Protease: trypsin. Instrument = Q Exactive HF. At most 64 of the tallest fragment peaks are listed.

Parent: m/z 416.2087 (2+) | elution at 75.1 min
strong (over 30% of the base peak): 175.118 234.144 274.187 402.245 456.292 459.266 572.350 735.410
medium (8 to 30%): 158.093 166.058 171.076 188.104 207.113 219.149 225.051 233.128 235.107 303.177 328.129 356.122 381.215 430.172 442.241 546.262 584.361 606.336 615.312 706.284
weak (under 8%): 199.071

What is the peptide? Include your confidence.
* [-17.0265]-QNFGQVR	99%

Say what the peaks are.
- 459.266: y4
- 175.118: y1
- 274.187: y2
- 402.245: y3
- 606.336: y5
- 442.241: y4-NH3
- 430.172: b4
- 356.122: b3-NH3
- 158.093: y1-NH3

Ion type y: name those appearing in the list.
y1, y2, y3, y4 and y5.

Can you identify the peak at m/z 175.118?
It is y1 at m/z 175.118: the last residue (R), charge 1+.